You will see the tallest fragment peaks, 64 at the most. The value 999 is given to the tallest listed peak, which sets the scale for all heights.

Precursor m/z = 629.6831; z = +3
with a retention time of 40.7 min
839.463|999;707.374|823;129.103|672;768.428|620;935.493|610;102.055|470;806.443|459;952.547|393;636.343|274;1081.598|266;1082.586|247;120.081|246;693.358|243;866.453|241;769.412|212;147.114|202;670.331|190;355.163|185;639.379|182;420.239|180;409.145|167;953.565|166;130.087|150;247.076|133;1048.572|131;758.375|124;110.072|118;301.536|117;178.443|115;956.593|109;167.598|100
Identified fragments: 102.055 (Imm-E), 110.072 (Imm-H), 129.103 (y1-H2O), 130.087 (y1-NH3), 147.114 (y1), 355.163 (int. PADA), 420.239 (y7++), 636.343 (b6), 639.379 (y5), 707.374 (b7), 768.428 (y6), 806.443 (b8), 839.463 (y7), 935.493 (b9), 952.547 (y8), 1048.572 (b10), 1081.598 (y9)
Sequences that fit: {"[-17.0265]-QLKPADAVEIAEEHLLK": 0.99}
Formula: C85H139N21O27 | Matched intensity: 74% | Backbone bonds with an ion: 8 of 16 | Precursor neutral mass: 1886.027 Da

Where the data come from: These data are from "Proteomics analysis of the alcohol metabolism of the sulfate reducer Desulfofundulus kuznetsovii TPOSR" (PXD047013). Taxonomy: Desulfofundulus sp. TPOSR. The sample: strain: TPOSR (DSM 110707); genome: GCF_011393055.1; material: cells; treatment: methanol (20 mM) as electron donor; time: mid-exponential phase. Digested with trypsin. Instrument used: Orbitrap Exploris 480. Fragmentation used: HCD.